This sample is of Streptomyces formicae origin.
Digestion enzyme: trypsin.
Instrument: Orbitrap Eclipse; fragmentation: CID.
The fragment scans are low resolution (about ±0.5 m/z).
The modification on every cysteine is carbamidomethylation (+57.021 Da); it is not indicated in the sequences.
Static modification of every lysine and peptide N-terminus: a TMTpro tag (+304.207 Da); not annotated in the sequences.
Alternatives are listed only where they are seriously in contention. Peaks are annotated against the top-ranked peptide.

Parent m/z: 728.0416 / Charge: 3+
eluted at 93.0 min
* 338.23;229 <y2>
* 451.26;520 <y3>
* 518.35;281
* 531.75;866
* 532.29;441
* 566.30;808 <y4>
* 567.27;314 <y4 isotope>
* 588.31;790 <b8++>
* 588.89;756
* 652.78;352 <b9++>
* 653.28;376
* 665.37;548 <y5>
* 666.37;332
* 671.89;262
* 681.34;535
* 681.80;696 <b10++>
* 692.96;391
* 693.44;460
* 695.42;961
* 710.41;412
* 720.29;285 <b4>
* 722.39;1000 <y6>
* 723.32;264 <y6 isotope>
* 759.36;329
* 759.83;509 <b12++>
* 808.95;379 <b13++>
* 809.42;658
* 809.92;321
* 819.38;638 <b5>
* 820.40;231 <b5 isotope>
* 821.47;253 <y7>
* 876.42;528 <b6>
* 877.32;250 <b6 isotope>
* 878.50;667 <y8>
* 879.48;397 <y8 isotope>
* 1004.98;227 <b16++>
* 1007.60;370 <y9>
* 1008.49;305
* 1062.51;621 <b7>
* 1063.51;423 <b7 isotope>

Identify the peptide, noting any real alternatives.
DDGQVGWLEGVGVDLYR
Match confidence: 99%